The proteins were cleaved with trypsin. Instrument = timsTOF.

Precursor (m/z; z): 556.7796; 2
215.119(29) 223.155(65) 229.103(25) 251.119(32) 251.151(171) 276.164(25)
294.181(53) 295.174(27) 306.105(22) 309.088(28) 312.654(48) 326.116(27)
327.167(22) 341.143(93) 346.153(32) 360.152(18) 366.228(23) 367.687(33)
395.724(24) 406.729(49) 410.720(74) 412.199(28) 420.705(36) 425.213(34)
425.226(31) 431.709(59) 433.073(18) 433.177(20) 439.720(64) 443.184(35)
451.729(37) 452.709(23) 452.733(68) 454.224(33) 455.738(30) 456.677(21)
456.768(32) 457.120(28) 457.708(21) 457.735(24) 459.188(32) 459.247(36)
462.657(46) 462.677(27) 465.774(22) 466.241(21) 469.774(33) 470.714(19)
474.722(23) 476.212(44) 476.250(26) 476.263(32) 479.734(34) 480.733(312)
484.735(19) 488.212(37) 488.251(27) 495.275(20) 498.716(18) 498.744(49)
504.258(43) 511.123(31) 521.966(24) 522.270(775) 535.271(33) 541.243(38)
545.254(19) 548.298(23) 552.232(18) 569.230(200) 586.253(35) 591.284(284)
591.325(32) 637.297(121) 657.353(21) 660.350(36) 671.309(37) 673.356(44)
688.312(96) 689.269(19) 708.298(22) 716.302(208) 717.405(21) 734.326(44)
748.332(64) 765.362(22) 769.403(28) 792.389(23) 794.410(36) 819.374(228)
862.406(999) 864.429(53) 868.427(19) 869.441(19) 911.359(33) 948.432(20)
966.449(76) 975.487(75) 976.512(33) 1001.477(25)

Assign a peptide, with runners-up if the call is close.
HLPQDPMFK (99%)

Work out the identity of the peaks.
223.16: a2
251.15: b2
294.18: y2
341.14: int. PQD
425.23: y3
431.71: y7^2+
474.72: b8-H2O^2+
476.26: b4
479.73: y8-NH3^2+
488.25: y8^2+
522.27: y4
591.28: b5
637.30: y5
671.31: b6-NH3
716.30: int. PQDPMF
748.33: y6-NH3
765.36: y6
819.37: b7
862.41: y7
948.43: b8-H2O
966.45: b8
975.49: y8